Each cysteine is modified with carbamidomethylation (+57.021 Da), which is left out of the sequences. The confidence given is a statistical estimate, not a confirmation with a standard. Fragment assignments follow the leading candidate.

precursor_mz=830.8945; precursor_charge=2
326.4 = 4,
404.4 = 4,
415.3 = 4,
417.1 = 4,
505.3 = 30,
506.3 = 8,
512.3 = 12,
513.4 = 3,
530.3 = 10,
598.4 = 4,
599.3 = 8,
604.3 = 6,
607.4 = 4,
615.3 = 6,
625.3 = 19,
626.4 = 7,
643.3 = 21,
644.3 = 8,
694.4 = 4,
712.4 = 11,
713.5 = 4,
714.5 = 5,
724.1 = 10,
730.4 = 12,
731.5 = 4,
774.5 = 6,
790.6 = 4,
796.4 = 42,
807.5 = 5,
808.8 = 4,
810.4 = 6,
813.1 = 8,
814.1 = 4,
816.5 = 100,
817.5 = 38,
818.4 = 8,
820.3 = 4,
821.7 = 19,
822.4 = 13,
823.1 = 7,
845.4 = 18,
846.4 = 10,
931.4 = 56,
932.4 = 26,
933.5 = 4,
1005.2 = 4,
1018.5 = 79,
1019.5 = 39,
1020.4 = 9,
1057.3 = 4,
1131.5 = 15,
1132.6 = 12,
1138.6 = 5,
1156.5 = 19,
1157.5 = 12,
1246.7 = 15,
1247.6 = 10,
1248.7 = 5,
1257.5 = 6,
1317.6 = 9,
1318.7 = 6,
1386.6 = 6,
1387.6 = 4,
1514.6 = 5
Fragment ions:
404.4	y3
415.3	b4
505.3	y4
506.3	y4 isotope
512.3	b5-H2O
513.4	b5-H2O isotope
530.3	b5
604.3	y5
625.3	b6-H2O
643.3	b6
644.3	b6 isotope
712.4	b7-H2O
713.5	b7-H2O isotope
724.1	y13^2+
730.4	b7
731.5	b7 isotope
774.5	y14^2+
816.5	y7
817.5	y7 isotope
821.7	p-H2O^2+
845.4	b8
846.4	b8 isotope
931.4	y8
932.4	y8 isotope
1018.5	y9
1019.5	y9 isotope
1131.5	y10
1132.6	y10 isotope
1138.6	b11-H2O
1156.5	b11
1157.5	b11 isotope
1246.7	y11
1247.6	y11 isotope
1257.5	b12
1317.6	y12
1318.7	y12 isotope
1386.6	b13
1387.6	b13 isotope
1514.6	b14
Possible identities:
* LTEADLSDPDVTEQK | probable
Mods: none
Formula: C69H113N17O30
Theoretical neutral mass: 1659.7839 Da
Error: -5.7 ppm
Share of listed intensity explained: 79%
Bond coverage: 13 of 14
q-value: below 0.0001
Protein: Uncharacterized protein (A0A8W8LLD9)
Protein positions: 200-214
Protein's organism: Magallana gigas
Stretches of unproven order: P9-D10

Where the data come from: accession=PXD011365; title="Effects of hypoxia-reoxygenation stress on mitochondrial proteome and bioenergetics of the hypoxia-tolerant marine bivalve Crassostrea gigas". Sample species: Magallana gigas. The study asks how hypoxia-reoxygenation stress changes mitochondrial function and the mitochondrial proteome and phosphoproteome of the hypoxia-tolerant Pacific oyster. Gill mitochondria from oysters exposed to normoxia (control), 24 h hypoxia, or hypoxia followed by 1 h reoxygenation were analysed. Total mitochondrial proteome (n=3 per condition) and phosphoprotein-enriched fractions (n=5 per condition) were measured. Conditions of this sample: material: gill mitochondria; extract: phosphoprotein-enriched mitochondrial proteins. Proteolysis: trypsin. Fragment tolerance: 0.5 m/z.